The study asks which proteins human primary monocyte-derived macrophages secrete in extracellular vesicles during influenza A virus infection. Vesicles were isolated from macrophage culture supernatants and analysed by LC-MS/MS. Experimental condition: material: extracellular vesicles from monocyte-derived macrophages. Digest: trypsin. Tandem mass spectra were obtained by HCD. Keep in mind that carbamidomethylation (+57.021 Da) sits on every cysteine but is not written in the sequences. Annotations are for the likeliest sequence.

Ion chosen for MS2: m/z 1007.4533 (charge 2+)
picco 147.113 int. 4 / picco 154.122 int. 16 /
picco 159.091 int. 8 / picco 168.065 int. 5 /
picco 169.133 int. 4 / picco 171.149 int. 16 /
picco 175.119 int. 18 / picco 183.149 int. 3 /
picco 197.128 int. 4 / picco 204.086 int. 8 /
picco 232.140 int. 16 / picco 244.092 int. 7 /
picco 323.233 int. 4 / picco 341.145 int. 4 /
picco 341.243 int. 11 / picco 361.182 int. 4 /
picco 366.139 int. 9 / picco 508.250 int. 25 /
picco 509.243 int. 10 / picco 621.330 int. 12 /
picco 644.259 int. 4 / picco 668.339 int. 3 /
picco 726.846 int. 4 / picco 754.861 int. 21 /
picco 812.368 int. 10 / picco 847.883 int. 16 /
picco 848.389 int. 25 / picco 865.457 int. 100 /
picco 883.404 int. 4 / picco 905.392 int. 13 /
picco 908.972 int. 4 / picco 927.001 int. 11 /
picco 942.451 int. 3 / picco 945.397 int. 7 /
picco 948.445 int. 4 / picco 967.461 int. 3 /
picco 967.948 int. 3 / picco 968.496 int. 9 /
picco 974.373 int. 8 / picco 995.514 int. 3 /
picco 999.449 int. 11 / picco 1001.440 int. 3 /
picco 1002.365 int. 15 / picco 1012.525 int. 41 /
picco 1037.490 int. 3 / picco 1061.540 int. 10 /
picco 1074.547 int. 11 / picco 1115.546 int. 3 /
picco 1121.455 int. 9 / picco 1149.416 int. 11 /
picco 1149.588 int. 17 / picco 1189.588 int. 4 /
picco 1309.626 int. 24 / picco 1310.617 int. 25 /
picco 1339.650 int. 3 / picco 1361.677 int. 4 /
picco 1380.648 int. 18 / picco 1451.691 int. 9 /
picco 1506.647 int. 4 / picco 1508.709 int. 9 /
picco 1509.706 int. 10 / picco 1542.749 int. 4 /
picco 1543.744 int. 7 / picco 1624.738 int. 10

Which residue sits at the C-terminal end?
Arginine [R].

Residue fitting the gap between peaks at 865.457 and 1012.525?
The peaks are 147.068 apart, matching phenylalanine (F) with residue mass 147.068.

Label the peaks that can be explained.
175.12 -> y1 +R, 232.14 -> y2 +G, 361.18 -> y3 +E, 508.25 -> y4 +F, 621.33 -> y5 +I, 865.46 -> y7 +PF, 1012.53 -> y8 +F, 1149.59 -> y9 +H, 1309.63 -> y10 +C, 1380.65 -> y11 +A, 1451.69 -> y12 +A, 1508.71 -> y13 +G, 754.86 -> y13++, 812.37 -> y14++ +D, 847.88 -> y15++ +A, 905.39 -> y16++ +N(+0.98), 1002.37 -> b10, 1506.65 -> b14, 974.37 -> a10, 244.09 -> int. GN(+0.98)A, 848.39 -> y15++ isotope, 1509.71 -> y13 isotope

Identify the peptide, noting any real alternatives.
{"FGN(+0.98)ADGAACHFPFIFEGR": "99%"}